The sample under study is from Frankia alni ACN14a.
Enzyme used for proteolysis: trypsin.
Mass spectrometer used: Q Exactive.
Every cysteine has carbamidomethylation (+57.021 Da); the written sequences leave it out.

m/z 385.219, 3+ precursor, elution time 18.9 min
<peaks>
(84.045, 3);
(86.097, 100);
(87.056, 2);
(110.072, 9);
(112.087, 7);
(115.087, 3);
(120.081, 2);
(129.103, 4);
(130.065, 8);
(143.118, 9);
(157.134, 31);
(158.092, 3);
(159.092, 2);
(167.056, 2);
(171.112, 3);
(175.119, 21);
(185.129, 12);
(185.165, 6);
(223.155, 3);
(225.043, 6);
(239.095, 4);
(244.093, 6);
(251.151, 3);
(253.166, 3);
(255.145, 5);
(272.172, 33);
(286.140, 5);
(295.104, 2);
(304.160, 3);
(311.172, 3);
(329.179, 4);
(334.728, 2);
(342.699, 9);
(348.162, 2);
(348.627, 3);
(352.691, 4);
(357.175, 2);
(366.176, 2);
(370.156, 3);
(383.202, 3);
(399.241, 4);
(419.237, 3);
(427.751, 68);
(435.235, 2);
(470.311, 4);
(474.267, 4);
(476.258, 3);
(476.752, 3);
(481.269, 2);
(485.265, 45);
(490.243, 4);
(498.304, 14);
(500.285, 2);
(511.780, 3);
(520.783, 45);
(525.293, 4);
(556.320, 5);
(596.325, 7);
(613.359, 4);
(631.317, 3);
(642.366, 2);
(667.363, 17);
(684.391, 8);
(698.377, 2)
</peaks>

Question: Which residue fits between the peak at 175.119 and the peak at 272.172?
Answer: They sit 97.053 apart, and that matches proline (P) (residue mass 97.053).

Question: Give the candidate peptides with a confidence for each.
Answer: LADGIAANRPR, probability 99%

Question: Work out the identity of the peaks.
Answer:
- 86.097: imm L/I
- 87.056: imm N
- 112.087: imm R-NH3
- 143.118: int. GI-CO
- 157.134: a2
- 158.092: y1-NH3
- 171.112: int. GI
- 175.119: y1
- 185.129: b2
- 244.093: int. ADG
- 255.145: y2-NH3
- 272.172: y2
- 286.140: int. DGI
- 329.179: a4
- 342.699: y6^2
- 357.175: b4
- 399.241: y7^2
- 419.237: y8-NH3^2
- 427.751: y8^2
- 476.258: y9-H2O^2
- 476.752: y9-NH3^2
- 481.269: b10-H2O^2
- 485.265: y9^2
- 511.780: y10-H2O^2
- 520.783: y10^2
- 525.293: y4-NH3
- 596.325: y5-NH3
- 613.359: y5
- 667.363: y6-NH3
- 684.391: y6

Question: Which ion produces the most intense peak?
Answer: The peak at m/z 86.097 is the ion imm L/I, which here means the immonium ion of leucine or isoleucine.

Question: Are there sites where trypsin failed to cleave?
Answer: No, none.

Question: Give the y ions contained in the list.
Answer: y1, y2, y5, y6, y7, y8, y9 and y10.